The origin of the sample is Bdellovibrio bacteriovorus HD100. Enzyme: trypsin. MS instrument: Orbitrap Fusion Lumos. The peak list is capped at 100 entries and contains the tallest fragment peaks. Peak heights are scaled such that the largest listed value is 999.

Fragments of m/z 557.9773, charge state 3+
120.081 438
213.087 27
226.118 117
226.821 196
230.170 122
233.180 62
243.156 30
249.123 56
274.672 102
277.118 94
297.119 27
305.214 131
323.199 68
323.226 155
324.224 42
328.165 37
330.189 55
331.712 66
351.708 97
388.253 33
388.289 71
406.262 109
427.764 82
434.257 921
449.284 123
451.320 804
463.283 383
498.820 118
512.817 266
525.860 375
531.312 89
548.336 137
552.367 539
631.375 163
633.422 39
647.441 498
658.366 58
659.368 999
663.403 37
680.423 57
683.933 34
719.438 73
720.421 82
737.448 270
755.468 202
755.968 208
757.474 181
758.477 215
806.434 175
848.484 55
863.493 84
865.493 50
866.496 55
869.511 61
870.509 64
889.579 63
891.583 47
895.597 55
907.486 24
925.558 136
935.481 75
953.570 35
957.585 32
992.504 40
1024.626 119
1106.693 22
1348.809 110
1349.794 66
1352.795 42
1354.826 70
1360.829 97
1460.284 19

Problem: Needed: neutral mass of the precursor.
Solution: Multiplying (m/z − 1.00728) by 3 gives a neutral mass of 1670.910 Da.

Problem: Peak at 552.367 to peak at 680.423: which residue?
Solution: Observed 128.056, residue mass 128.059, matched to glutamine (Q).

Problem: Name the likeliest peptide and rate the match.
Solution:
* (+304.21)-EPQFEGQTK(+304.21) (prob. 99%)

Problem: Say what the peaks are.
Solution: b3+ = 659.37, b1+ = 434.26, y1+ = 451.32, y2+ = 552.37, imm. F = 120.08, y4+ = 737.45, b4+ = 806.43, a3+ = 631.38, cleaved tag = 305.21, PQ internal = 226.12, a1+ = 406.26, FE internal = 277.12, b2+ = 531.31, y4-NH3+ = 720.42, b5+ = 935.48, y4-H2O+ = 719.44, y3-H2O++ = 331.71, y3+ = 680.42, FE-CO internal = 249.12, y5-H2O+ = 848.48, y5+ = 866.50, b6+ = 992.50, y3-NH3+ = 663.40, a5+ = 907.49